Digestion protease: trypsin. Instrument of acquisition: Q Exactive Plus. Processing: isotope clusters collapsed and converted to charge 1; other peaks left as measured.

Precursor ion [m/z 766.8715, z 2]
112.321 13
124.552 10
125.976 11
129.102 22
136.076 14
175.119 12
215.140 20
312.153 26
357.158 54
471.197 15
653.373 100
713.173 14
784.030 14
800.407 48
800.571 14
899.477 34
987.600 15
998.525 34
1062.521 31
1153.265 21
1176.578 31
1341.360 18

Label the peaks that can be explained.
m/z 136.08: Imm-Y
m/z 175.12: y1
m/z 357.16: b3
m/z 471.20: b4
m/z 653.37: y6
m/z 800.41: y7
m/z 899.48: y8
m/z 1062.52: y9
m/z 1176.58: y10

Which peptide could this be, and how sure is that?
C[Carbamidomethyl]PVNYVM[Oxidation]PPGVQR, very high, 99%

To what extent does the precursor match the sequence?
+0.6 ppm, based on a calculated m/z of 766.8711.

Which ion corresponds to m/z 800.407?
The ion at m/z 800.407 is y7, corresponding to the last 7 residues (MPPGVQR), charge 1+.

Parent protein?
Cell surface protein SprA (BKM63_09260, A0A1J7BT01), residues 1299 to 1311; it is shared, with other genes numbering 1.

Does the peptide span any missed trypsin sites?
It has none.